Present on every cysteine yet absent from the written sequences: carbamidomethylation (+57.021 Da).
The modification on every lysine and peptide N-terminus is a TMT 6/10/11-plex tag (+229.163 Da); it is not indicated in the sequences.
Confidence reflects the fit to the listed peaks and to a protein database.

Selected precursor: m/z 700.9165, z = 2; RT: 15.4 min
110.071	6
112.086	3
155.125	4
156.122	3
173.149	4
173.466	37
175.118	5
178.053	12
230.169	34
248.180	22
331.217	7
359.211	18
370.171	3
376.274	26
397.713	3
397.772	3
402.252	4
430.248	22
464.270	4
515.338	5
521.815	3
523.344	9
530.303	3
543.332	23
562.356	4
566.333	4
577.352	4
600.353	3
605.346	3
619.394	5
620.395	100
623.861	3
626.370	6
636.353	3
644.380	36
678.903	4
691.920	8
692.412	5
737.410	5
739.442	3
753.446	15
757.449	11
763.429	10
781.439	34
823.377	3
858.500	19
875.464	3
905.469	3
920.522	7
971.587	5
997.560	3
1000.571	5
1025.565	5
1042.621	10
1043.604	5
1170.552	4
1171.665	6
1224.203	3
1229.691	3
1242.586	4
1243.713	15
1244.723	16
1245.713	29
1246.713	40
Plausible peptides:
* EAITHPFK (prob. 99%)
Mods: only the fixed ones; Theoretical neutral mass: 1399.8229 Da; Intensity explained: 58%; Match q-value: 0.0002; From protein: Integral membrane protein (CTHT_0071310, G0SFL8); Residues: 45-52; Protein's organism: Chaetomium thermophilum
Peak assignments:
- 110.07: immonium H
- 230.17: cleaved tag
- 331.22: a1+
- 359.21: b1+
- 376.27: y1+
- 402.25: a2+
- 430.25: b2+
- 515.34: a3+
- 521.82: y7++
- 523.34: y2+
- 543.33: b3+
- 620.40: y3+
- 626.37: b4-H2O+
- 644.38: b4+
- 739.44: y4-H2O+
- 753.45: a5+
- 757.45: y4+
- 763.43: b5-H2O+
- 781.44: b5+
- 858.50: y5+
- 971.59: y6+
- 997.56: a7+
- 1025.57: b7+
- 1042.62: y7+

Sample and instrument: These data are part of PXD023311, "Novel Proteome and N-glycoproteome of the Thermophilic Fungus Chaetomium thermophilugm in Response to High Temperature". Material from Thermochaetoides thermophila was analysed. Sample details: strain: CGMCC 3.17990; material: mycelium; medium: CCM medium; time: 3 days growth; temperature: 30, 50 and 55 °C mixed in one TMT set; fraction: 9. Peptides were generated by digestion with trypsin. MS/MS on Q Exactive Plus, fragmentation by HCD.